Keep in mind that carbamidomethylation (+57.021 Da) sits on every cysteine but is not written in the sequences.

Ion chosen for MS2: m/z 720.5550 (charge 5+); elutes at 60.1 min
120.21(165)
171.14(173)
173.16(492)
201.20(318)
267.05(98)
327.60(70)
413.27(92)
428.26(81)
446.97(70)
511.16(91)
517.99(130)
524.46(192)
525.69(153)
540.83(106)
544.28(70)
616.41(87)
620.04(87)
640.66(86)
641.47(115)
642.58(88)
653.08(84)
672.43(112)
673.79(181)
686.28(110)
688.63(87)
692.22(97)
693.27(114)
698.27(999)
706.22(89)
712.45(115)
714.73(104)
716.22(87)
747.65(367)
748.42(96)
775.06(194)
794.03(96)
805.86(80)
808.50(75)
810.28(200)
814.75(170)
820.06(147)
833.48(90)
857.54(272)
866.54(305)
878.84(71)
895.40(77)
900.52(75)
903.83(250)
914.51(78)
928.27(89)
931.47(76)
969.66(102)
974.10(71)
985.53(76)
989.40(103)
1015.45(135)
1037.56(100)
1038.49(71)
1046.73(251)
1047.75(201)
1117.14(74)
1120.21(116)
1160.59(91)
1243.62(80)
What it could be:
1) TVMYASTHQMPLFPGSGATGERGDHDTIVNAPLK: 0.90
Bonds covered: 7 of 33
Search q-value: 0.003
Peak assignments: 120.21 -> F immonium, 173.16 -> a2, 201.20 -> b2, 428.26 -> y4, 641.47 -> y6, 698.27 -> y21+++, 903.83 -> b17++ or y26+++, 969.66 -> y19++, 1046.73 -> y21++, 1120.21 -> y22++, 1160.59 -> b22++

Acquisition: Source organism: Methylorubrum extorquens PA1. Sample conditions: strain: PA1; material: bacterial cells. The proteins were cleaved with trypsin. Mass spectrometer Orbitrap Fusion, fragmentation HCD. Fragment masses are of low resolution, good to about 0.5 m/z.